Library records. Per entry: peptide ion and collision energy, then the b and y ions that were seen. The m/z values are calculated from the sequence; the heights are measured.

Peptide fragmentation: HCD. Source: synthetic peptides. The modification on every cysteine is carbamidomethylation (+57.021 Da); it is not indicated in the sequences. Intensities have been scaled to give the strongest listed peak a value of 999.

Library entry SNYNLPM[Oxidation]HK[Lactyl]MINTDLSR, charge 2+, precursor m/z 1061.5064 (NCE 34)
175.1190	696	y1
202.0822	999	b2
262.1510	169	y2
365.1456	419	b3
375.2350	647	y3
479.1885	555	b4
490.2620	277	y4
592.2725	527	b5
643.8297	543	y10^2
705.3526	498	y6
765.8738	459	y12^2
818.4366	473	y7
949.4772	955	y8
1149.5933	887	y9
1286.6521	768	y10
1530.7404	586	y12
1531.7032	333	b12

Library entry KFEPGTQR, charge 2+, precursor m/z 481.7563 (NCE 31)
175.1190	103	y1
276.1707	117	b2
279.6534	38	y5^2
303.1775	10	y2
330.6712	6	b6^2
344.1747	15	y6^2
405.2133	92	b3
461.2467	38	y4
558.2994	999	y5
687.3420	470	y6
834.4105	624	y7

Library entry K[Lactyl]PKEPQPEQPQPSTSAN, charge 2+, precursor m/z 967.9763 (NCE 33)
133.0608	113	y1
204.0979	116	y2
291.1299	50	y3
298.1761	78	b2
392.1776	75	y4
426.2711	58	b3
555.3137	257	b4
576.2624	999	y6
780.4250	689	b6
801.3737	308	y8
1006.5204	163	b8
1134.5790	850	b9
1155.5277	54	y11
1231.6317	61	b10
1359.6903	799	b11